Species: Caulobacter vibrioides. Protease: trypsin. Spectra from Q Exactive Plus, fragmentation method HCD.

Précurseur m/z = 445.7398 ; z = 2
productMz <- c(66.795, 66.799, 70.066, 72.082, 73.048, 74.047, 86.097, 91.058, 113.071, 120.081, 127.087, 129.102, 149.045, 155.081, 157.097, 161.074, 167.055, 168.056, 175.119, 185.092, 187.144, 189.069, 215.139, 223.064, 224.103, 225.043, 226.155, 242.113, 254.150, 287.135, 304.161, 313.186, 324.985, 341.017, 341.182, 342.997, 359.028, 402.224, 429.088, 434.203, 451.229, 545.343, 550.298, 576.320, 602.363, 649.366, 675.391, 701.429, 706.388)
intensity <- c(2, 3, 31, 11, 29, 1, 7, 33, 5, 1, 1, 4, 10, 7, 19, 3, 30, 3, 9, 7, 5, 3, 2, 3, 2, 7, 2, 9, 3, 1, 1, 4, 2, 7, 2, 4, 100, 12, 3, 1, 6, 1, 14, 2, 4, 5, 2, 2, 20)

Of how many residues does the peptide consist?
8 residues in total.

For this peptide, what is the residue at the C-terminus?
The residue is arginine (R).

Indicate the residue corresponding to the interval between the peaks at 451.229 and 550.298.
Spacing 99.069 -> valine (V), residue mass 99.068.

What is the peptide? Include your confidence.
SPGVVFER
ID confidence: 99%
Alternatives: nothing close

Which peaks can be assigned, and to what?
175.12: y1 | 304.16: y2 | 451.23: y3 | 550.30: y4 | 649.37: y5 | 706.39: y6 | 402.22: y7^2 | 185.09: b2 | 242.11: b3 | 341.18: b4 | 287.14: y2-17 | 434.20: y3-17 | 224.10: b3-18 | 157.10: a2 | 313.19: a4 | 254.15: int. PGV | 70.07: immonium P | 72.08: immonium V | 120.08: immonium F

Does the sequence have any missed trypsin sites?
No, none.